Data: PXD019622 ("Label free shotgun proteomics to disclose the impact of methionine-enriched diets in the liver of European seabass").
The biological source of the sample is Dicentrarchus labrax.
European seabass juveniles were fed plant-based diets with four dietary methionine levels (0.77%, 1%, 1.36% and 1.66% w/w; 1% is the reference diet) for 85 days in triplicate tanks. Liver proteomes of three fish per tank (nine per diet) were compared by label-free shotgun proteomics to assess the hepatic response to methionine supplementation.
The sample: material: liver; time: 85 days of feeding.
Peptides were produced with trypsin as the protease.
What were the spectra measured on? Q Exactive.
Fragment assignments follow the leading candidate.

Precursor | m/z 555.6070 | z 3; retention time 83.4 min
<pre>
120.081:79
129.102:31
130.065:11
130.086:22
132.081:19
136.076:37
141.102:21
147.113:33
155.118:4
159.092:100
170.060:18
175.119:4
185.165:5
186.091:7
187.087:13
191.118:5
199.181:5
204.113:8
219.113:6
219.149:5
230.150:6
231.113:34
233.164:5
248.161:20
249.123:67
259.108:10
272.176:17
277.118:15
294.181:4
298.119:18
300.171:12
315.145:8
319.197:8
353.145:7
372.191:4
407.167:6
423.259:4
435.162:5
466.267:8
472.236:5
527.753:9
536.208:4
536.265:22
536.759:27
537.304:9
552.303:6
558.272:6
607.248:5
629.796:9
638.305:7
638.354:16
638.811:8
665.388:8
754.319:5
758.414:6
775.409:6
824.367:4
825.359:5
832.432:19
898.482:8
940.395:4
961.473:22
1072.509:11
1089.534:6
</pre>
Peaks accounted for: {"159.092": "imm. W", "120.081": "imm. F", "249.123": "a2", "147.113": "y1", "129.102": "y1-H2O", "536.759": "y10-NH3^2", "536.265": "y10-H2O^2", "130.086": "y1-NH3", "961.473": "y9", "248.161": "y2", "832.432": "y8", "272.176": "int LW-CO", "638.354": "y6", "277.118": "b2", "300.171": "int LW", "1072.509": "y10-NH3", "259.108": "b2-H2O", "537.304": "y5", "629.796": "y11-NH3^2", "466.267": "y4", "319.197": "y3", "315.145": "int WQ", "638.811": "y11^2 iso1", "638.305": "y11^2", "558.272": "b4-H2O", "775.409": "y7", "230.150": "y2-H2O", "219.113": "int AF", "1089.534": "y10", "191.118": "int AF-CO", "472.236": "y9-H2O^2", "372.191": "b3-H2O"}
Sequence: EFLWQEGHTAFATK, firm
PTMs: none; Chemical formula: C78H109N19O22; Mass error: -0.2 ppm; Explained intensity: 67%; Bonds covered: 12 of 13; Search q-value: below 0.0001; Source protein: Bifunctional glutamate/proline--tRNA ligase (eprs1, A0A8C4NRT5); Location: 1341-1354; Protein's organism: Dicentrarchus labrax; Order not shown by the fragments: E1-F2